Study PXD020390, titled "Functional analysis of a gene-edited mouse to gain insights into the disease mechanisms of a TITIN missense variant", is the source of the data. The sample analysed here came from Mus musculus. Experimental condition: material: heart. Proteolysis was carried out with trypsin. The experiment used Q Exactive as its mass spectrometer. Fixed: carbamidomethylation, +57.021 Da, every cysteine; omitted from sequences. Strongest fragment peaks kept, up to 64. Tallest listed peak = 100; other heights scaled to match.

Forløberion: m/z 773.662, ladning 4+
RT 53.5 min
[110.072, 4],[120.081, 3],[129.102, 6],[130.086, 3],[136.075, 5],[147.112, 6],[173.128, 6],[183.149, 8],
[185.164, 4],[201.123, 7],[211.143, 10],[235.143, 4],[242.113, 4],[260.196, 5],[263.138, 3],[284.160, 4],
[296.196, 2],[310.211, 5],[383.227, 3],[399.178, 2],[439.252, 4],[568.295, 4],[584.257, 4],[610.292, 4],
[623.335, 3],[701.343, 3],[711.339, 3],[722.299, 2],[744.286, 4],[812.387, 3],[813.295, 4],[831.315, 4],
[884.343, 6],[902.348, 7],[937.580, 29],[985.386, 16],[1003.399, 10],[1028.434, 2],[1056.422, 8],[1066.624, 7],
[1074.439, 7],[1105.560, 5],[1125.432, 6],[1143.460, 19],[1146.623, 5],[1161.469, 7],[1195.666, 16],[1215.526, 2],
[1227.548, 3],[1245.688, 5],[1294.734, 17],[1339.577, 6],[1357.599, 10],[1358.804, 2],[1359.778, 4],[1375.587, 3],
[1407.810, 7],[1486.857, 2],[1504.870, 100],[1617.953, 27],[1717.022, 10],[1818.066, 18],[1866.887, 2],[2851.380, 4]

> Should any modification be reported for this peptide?
Negative.

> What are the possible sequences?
{"NFHGQCSATASLTVLPLVEEPPREVVLK": 0.99}

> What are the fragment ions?
y1 at 147.112; y2 at 260.196; y8 at 937.580; y9 at 1066.624; y10 at 1195.666; y11 at 1294.734; y12 at 1407.810; y13 at 1504.870; y14 at 1617.953; y15 at 1717.022; y16 at 1818.066; b3 at 399.178; b5 at 584.257; b6 at 744.286; b7 at 831.315; b8 at 902.348; b9 at 1003.399; b10 at 1074.439; b11 at 1161.469; b13 at 1375.587; y1-H2O at 129.102; y1-NH3 at 130.086; y13-H2O at 1486.857; y23-H2O²⁺ at 1245.688; b8-H2O at 884.343; b9-H2O at 985.386; b10-H2O at 1056.422; b11-H2O at 1143.460; b13-H2O at 1357.599; SL-CO internal at 173.128; LP-CO internal at 183.149; SL internal at 201.123; LP internal at 211.143; VLP internal at 310.211; PLVE internal at 439.252; PLVEE internal at 568.295; immonium H at 110.072; immonium F at 120.081

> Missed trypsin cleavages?
Cleavage was missed after R23, for a total of 1.

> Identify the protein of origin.
Titin (Ttn, A2ASS6), residues 34999 to 35026.

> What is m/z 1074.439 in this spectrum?
That peak, m/z 1074.439, is b10: the first 10 residues (NFHGQCSATA), charge 1+.